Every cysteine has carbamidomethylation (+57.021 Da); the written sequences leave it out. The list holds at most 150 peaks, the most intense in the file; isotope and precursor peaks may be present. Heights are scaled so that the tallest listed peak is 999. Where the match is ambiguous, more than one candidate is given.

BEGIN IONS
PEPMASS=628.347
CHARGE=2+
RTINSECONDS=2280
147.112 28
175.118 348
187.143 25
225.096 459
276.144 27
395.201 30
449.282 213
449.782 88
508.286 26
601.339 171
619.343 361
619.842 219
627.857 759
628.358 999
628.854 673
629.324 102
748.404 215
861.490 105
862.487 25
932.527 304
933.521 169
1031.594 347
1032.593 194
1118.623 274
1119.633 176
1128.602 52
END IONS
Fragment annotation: 225.096 [b2], 619.343 [p-H2O++], 175.118 [y1], 1031.594 [y10], 932.527 [y9], 1118.623 [y11], 619.842 [p-H2O++ 13C], 748.404 [y7], 1032.593 [y10 13C], 1119.633 [y11 13C], 601.339 [y6], 933.521 [y9 13C], 861.490 [y8], 395.201 [b4], 508.286 [b5], 862.487 [y8 13C]
Sequence: HSVALFGGNVVR
P(correct): 99%
Competing matches: none
Modified residues: none | Chemical formula: C56H90N18O15 | Monoisotopic mass: 1254.6833 Da | Explained intensity: 54% | Backbone bonds with an ion: 7 of 11 | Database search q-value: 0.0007 | Measured neutral mass: 1254.679 Da | Order taken from the database: G7-V11

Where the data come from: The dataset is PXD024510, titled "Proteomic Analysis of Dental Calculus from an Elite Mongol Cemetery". Shotgun palaeoproteomics of ancient human dental calculus from Mongol-era elite individuals in permafrost burials was used to detect dietary proteins, especially milk proteins from yak, horse, cattle and sheep/goat. Calculus from 11 adult individuals was analysed, one run per individual, with no experimental groups. Experimental condition: organism: Homo sapiens; material: dental calculus (archaeological); extract: SP3 protein extraction, trypsin digest. Peptides were generated by digestion with trypsin.